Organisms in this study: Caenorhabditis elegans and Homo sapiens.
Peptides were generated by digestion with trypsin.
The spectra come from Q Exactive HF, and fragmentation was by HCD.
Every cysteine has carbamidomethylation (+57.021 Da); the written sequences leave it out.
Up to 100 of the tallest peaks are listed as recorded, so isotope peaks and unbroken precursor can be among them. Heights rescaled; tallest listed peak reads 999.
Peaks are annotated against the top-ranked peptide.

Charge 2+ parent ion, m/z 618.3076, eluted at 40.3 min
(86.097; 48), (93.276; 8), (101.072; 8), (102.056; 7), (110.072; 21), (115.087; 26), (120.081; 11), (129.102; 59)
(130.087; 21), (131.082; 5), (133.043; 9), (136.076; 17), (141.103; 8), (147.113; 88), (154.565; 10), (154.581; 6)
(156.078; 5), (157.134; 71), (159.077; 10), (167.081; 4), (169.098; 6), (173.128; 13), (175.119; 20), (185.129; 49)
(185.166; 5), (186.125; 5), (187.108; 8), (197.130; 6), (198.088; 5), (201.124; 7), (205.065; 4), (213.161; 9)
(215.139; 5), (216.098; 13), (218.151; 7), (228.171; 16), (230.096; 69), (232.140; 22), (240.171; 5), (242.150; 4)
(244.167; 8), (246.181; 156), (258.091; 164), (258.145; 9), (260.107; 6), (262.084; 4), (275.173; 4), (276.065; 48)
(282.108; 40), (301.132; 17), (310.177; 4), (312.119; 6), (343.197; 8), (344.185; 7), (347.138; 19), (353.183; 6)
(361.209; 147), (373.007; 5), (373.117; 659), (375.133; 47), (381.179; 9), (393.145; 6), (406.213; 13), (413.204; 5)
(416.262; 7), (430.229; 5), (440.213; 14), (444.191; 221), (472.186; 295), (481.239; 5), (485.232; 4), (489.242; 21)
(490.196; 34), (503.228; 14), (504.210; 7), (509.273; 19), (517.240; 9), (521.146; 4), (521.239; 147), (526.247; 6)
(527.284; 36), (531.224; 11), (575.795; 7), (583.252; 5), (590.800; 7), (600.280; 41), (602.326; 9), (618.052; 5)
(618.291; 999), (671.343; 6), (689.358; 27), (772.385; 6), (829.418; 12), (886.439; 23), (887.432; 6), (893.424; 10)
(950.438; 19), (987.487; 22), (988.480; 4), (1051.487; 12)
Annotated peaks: 86.097 [immonium L/I] | 101.072 [immonium Q] | 102.056 [immonium E] | 157.134 [a2] | 175.119 [y1] | 185.129 [b2] | 232.140 [y2] | 343.197 [b4] | 489.242 [y4] | 517.240 [y10-H2O++] | 526.247 [y10++] | 602.326 [y5] | 671.343 [y6-H2O] | 689.358 [y6] | 829.418 [y8-CH4SO] | 886.439 [y9-CH4SO] | 950.438 [y9] | 987.487 [y10-CH4SO] | 1051.487 [y10]
Candidates, best first: {"ALTGGM[Oxidation]SLQEGR": "90%"}
Formula: C49H86N16O19S | Cleavages seen: 8 of 11 | Observed mass: 1234.601 Da